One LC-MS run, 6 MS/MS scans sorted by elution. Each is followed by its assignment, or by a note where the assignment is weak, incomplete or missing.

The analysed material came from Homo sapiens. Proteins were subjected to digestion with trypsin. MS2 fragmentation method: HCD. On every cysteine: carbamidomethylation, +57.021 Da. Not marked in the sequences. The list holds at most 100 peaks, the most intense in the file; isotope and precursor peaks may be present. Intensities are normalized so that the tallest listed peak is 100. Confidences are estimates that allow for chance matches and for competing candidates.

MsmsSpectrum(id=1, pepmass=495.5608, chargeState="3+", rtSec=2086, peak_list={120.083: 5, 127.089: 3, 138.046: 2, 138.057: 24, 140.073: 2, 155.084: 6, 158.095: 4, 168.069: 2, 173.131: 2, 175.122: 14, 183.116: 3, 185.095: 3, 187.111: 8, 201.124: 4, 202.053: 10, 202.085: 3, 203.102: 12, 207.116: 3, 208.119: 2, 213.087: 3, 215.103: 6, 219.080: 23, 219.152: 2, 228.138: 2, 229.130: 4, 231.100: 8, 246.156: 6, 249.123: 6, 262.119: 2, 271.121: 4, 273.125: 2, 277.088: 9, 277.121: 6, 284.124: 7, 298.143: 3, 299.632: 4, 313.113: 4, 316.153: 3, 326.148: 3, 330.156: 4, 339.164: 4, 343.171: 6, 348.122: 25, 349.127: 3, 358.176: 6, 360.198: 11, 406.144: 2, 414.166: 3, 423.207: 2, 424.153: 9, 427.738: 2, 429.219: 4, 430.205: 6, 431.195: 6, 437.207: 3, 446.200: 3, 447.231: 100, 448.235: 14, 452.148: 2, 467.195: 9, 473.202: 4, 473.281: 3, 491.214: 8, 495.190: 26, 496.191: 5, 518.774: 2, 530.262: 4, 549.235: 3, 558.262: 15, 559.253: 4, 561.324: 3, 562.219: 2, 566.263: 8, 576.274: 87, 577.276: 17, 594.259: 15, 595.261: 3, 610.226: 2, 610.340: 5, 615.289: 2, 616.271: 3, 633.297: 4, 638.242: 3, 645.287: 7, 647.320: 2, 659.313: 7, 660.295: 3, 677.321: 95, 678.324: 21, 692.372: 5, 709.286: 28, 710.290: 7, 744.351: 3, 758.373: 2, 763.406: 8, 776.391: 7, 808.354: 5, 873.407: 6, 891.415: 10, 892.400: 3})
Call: AM(+15.99)EFVDVTESNAR
P(correct): 99%
Explained intensity: 68%
Ion assignments: y2 246.156 | y3 360.198 | y4 447.231 | y5 576.274 | y6 677.321 | y6²⁺ 339.164 | y7 776.391 | y8 891.415 | b2 219.080 | b3 348.122 | b5 594.259 | b6 709.286 | b7 808.354 | y2-NH3 229.130 | y3-NH3 343.171 | y4-H2O 429.219 | y4-NH3 430.205 | y5-H2O 558.262 | y6-H2O 659.313 | y6-NH3 660.295 | y6-H2O²⁺ 330.156 | y7-H2O 758.373 | y8-H2O 873.407 | y8-H2O²⁺ 437.207 | b3-CH4SO 284.124 | b4-CH4SO 431.195 | b5-CH4SO 530.262 | b6-CH4SO 645.287 | b7-CH4SO 744.351 | a5 566.263 | internal-VT 201.124 | internal-VD 215.103 | internal-M(+15.99)EF-H2O 406.144 | internal-M(+15.99)EF 424.153 | internal-EFVD 491.214 | b3+i 349.127 | y4+i 448.235 | y5+i 577.276 | b5+i 595.261 | y6+i 678.324 | b6+i 710.290

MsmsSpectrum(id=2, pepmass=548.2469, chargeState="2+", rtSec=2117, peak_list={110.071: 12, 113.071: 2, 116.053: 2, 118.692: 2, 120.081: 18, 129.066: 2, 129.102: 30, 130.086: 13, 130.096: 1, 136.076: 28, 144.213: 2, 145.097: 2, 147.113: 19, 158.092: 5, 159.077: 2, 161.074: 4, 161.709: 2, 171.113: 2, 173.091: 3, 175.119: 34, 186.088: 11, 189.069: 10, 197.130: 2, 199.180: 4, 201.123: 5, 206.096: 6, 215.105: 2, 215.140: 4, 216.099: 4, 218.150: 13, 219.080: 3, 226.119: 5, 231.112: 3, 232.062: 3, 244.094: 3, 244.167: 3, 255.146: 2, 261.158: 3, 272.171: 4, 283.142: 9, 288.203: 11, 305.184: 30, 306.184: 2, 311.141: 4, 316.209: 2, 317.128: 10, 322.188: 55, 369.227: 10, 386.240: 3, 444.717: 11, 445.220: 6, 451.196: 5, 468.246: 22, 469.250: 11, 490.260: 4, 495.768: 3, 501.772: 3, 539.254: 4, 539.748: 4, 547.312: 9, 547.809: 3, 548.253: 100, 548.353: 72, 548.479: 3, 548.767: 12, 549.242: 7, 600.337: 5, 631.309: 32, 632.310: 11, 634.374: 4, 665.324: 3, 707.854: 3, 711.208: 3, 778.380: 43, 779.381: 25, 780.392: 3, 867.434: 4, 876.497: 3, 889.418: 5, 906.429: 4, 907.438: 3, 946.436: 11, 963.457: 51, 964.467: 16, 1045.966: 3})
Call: MGQFYYSAK at M+1
P(correct): 90%
Explained intensity: 50%
Ion assignments: y1 147.113 | y2 218.150 | y3 305.184 | y4 468.246 | y5 631.309 | y6 778.380 | y7 906.429 | y8 963.457 | b2 189.069 | b3 317.128 | y1-H2O 129.102 | y1-NH3 130.086 | y2-NH3 201.123 | y7-NH3 889.418 | y7-H2O²⁺ 444.717 | y8-NH3 946.436 | a2 161.074 | internal-GQ-CO 158.092 | internal-SA 159.077 | internal-GQ 186.088 | internal-FY-CO 283.142 | internal-FY 311.141 | F immonium 120.081 | Y immonium 136.076 | y7-H2O²⁺+i 445.220 | y4+i 469.250 | y5+i 632.310 | y6+i 779.381 | y6+2i 780.392 | y7+i 907.438 | y8+i 964.467

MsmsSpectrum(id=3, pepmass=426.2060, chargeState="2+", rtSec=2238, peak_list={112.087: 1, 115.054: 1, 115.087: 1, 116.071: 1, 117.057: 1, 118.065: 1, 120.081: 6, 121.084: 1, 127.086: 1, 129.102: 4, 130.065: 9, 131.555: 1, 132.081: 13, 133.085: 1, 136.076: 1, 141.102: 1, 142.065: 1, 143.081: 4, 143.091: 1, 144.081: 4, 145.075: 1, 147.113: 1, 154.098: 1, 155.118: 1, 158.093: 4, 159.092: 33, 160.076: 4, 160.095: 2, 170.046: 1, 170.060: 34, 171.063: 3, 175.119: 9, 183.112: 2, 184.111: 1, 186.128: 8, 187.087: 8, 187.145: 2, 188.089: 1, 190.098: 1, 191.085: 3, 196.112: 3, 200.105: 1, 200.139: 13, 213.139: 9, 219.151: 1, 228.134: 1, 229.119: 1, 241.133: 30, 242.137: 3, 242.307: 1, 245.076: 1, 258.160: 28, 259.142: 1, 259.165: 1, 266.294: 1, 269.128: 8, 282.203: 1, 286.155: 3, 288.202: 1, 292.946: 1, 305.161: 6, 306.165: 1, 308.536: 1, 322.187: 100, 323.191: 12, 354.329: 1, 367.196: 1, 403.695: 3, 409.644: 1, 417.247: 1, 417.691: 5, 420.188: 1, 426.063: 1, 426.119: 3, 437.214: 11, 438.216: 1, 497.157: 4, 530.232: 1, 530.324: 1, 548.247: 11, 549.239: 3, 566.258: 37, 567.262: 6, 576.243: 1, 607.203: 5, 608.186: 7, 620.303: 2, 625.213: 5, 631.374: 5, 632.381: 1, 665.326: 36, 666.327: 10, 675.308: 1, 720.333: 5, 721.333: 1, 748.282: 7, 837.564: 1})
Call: WVQ(+0.98)DFR
P(correct): 99%
Explained intensity: 57%
Ion assignments: y1 175.119 | y2 322.187 | y3 437.214 | y4 566.258 | y5 665.326 | b2 286.155 | y1-NH3 158.093 | y2-NH3 305.161 | y3-NH3 420.188 | y4-H2O 548.247 | a2 258.160 | precursor-NH3²⁺ 417.691 | internal-VQ(+0.98) 229.119 | internal-Q(+0.98)D 245.076 | R-NH3 immonium 112.087 | F immonium 120.081 | W immonium 159.092 | F immonium+i 121.084 | W immonium+i 160.095 | a2+i 259.165 | y2-NH3+i 306.165 | y2+i 323.191 | y3+i 438.216 | y4+i 567.262 | y5+i 666.327

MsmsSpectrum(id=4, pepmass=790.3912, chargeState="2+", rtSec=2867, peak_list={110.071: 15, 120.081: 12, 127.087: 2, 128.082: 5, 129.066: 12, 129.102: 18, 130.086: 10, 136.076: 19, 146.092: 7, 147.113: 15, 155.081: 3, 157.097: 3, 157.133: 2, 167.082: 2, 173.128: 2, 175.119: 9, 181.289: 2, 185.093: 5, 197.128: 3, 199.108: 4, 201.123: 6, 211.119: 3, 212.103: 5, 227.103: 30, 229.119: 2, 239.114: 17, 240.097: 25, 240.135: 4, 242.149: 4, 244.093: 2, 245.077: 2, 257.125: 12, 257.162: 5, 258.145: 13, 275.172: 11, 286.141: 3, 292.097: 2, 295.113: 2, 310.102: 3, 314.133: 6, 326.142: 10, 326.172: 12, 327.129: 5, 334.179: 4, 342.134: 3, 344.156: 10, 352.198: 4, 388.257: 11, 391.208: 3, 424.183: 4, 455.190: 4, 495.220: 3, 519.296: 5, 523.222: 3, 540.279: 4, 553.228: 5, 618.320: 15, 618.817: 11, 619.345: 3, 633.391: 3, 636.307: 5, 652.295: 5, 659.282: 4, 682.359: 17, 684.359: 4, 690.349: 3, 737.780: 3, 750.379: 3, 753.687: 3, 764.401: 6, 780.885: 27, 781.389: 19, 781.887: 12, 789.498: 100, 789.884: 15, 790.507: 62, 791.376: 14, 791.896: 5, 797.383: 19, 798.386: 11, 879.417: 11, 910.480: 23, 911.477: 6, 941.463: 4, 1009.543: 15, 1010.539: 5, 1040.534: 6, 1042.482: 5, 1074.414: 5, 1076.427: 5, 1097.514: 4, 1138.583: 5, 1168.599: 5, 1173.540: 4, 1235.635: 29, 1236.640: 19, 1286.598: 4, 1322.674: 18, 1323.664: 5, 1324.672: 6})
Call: QQSPEVLDYMLQK at M+1
P(correct): 90%
Explained intensity: 59%
Ion assignments: y1 147.113 | y2 275.172 | y3 388.257 | y4 519.296 | y5 682.359 | y6 797.383 | y7 910.480 | y8 1009.543 | y9 1138.583 | y10 1235.635 | y10²⁺ 618.320 | y11 1322.674 | b2 257.125 | b3 344.156 | y1-H2O 129.102 | y1-NH3 130.086 | y2-H2O 257.162 | y2-NH3 258.145 | b2-H2O 239.114 | b2-NH3 240.097 | b3-H2O 326.142 | b3-NH3 327.129 | b4-NH3 424.183 | b5-NH3 553.228 | b6-NH3 652.295 | b7-H2O 764.401 | b8-H2O 879.417 | b9-H2O 1042.482 | b10-H2O 1173.540 | b11-H2O 1286.598 | precursor-H2O²⁺ 780.885 | internal-SP-CO 157.097 | internal-SP-H2O 167.082 | internal-SP 185.093 | internal-PE-CO 199.108 | internal-EV-CO 201.123 | internal-PE 227.103 | internal-EV 229.119 | internal-LQ 242.149 | internal-YM 295.113 | internal-SPE 314.133 | internal-PEV 326.172 | internal-LDYM 523.222 | Y immonium 136.076 | y10²⁺+i 618.817 | precursor-H2O²⁺+i 781.389 | precursor-H2O²⁺+2i 781.887 | y6+i 798.386 | y7+i 911.477 | y8+i 1010.539 | y10+i 1236.640

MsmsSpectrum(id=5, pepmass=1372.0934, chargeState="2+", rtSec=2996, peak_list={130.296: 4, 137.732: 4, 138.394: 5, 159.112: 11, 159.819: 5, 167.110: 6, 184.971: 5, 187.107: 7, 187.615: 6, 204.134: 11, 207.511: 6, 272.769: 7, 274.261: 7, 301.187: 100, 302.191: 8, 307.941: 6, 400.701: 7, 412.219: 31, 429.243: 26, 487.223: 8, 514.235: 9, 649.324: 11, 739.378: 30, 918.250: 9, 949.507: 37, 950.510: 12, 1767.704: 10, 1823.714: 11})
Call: SVVDMDLDDTDDGDDNAPLFYQPGK at M+1
P(correct): 90%
Explained intensity: 71%
Ion assignments: y2 204.134 | y3 301.187 | y4 429.243 | y6 739.378 | y8 949.507 | b2 187.107 | y4-NH3 412.219 | b5-H2O 514.235 | a2 159.112 | y3+i 302.191 | y8+i 950.510

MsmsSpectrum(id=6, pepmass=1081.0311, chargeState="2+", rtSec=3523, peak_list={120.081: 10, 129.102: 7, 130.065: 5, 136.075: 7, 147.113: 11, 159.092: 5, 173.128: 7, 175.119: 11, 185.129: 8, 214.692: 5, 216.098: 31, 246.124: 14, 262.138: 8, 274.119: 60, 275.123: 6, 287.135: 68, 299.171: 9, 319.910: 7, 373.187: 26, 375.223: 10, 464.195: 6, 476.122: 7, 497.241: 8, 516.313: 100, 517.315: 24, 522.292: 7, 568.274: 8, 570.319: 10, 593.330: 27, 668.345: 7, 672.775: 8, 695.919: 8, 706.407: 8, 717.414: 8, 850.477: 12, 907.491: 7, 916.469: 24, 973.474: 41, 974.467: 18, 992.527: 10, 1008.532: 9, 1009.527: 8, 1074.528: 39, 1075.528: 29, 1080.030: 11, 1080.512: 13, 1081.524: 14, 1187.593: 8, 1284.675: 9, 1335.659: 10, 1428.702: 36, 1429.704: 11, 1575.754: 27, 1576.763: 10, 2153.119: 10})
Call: SQALN(+0.98)AFGSGDYTAAIAFLDK
P(correct): 80%
Competing matches: SQALNAFGSGDYTAAIAFLDK at M+1 (confidence 20%)
A deamidated peptide is hard to tell from a heavier isotope of the unmodified one.
Ion assignments under the best match: y1 147.113 | y2 262.138 | y3 375.223 | y4 522.292 | y5 593.330 | y6 706.407 | y14 1428.702 | y15 1575.754 | y19²⁺ 973.474 | b2 216.098 | b3 287.135 | y1-H2O 129.102 | b5-H2O 497.241 | b6-H2O 568.274 | internal-AL 185.129 | F immonium 120.081 | Y immonium 136.075 | y14+i 1429.704 | y15+i 1576.763